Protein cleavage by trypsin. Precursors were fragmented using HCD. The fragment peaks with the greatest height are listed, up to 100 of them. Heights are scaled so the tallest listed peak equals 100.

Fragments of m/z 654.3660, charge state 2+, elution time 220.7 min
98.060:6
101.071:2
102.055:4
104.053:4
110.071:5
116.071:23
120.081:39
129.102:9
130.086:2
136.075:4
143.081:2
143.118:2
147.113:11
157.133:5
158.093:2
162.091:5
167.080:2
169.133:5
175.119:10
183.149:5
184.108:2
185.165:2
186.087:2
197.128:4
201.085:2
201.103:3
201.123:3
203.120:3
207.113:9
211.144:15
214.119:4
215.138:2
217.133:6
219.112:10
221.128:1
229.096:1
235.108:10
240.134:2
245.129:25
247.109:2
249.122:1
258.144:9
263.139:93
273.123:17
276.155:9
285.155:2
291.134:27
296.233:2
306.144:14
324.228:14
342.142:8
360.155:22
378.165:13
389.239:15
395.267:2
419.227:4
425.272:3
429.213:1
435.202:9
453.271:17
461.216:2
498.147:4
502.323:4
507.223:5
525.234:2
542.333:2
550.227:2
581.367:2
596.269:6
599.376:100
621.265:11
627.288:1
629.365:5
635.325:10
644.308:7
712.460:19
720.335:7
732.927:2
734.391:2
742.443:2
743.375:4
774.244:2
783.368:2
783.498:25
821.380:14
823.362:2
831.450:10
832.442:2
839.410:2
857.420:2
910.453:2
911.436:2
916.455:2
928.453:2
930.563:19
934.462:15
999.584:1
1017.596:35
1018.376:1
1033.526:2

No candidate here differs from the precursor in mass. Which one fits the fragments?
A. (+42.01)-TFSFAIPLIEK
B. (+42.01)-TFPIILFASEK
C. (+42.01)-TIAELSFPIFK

Answer: A

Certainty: almost certain
Labelled peaks: {"102.055": "imm E", "116.071": "a(1)", "120.081": "imm F", "129.102": "y(1)-H2O", "130.086": "y(1)-NH3", "147.113": "y(1)", "183.149": "IP-CO internal", "207.113": "FS-CO internal", "211.144": "IP internal", "219.112": "FA internal", "235.108": "FS internal", "258.144": "y(2)-H2O", "263.139": "a(2)", "273.123": "b(2)-H2O", "276.155": "y(2)", "291.134": "b(2)", "306.144": "SFA internal", "324.228": "IPL internal", "360.155": "b(3)-H2O", "378.165": "b(3)", "389.239": "y(3)", "395.267": "AIPL internal", "419.227": "SFAI internal", "453.271": "PLIE internal", "502.323": "y(4)", "507.223": "b(4)-H2O", "525.234": "b(4)", "581.367": "y(5)-H2O", "596.269": "b(5)", "599.376": "y(5)", "712.460": "y(6)", "783.498": "y(7)", "930.563": "y(8)", "999.584": "y(9)-H2O", "1017.596": "y(9)"}